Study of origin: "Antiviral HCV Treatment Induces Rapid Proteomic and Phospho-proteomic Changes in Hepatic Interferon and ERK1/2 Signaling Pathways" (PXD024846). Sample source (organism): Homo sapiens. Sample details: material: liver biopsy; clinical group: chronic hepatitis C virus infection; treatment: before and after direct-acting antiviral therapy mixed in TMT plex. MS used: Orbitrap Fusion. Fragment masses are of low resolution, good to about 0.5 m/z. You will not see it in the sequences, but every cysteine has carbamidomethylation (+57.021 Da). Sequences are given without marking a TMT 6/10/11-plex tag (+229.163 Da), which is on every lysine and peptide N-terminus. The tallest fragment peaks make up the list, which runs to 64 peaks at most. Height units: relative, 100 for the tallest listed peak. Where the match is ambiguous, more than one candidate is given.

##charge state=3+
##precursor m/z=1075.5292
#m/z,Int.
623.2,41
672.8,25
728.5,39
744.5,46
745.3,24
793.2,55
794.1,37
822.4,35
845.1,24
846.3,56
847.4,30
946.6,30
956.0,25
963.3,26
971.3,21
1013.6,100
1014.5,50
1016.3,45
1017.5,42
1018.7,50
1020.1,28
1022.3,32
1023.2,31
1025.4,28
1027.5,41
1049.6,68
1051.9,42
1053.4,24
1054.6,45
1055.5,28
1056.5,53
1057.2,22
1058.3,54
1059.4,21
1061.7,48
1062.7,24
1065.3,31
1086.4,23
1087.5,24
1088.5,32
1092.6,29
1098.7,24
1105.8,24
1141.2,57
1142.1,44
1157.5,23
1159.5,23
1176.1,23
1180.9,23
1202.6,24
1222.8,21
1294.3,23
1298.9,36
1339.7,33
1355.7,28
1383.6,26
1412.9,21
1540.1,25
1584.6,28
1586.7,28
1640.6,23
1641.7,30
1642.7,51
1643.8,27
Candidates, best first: no peptide assigned
Measured neutral mass: 3223.566 Da